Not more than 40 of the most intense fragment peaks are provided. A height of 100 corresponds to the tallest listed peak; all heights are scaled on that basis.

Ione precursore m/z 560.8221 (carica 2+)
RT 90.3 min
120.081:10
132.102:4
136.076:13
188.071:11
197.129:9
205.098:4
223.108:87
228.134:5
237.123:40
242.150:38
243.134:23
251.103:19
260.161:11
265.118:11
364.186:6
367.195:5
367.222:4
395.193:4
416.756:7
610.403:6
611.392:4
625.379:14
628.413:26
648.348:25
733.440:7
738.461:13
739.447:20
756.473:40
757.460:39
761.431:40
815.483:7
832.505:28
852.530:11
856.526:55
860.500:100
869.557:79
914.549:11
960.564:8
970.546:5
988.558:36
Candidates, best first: {"TYVENLRLL": 0.99}
Mods: none | Chemical formula: C51H85N13O15 | Monoisotopic mass: 1119.6288 Da | Precursor error: +0.7 ppm | Matched intensity: 25% | From protein: Nesprin-2 (SYNE2, Q8WXH0) | Precursor neutral mass: 1119.630 Da | Residues whose order the peaks leave open: T1-Y2, N5-L8
Annotated peaks: 132.10 is y1, 136.08 is immonium Y, 237.12 is a2, 265.12 is b2, 364.19 is b3, 611.39 is y5-NH3, 628.41 is y5, 739.45 is y6-H2O, 757.46 is y6, 856.53 is y7
Another precursor seems to contribute: SYIQRLVQI [z=2] - 251.10 is b2, 260.16 is y2, 648.35 is b5, 756.47 is y6, 761.43 is b6, 860.50 is b7, 869.56 is y7, 988.56 is b8

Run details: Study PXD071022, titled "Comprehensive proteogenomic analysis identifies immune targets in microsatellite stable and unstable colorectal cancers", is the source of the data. The biological source of the sample is Homo sapiens. Sample details: material: primary tumor tissue (colon); clinical group: colorectal adenocarcinoma; extract: HLA class I peptides (W6/32 immunoprecipitation). Measurement was carried out with no protease digestion. Instrument of acquisition: Orbitrap Ascend.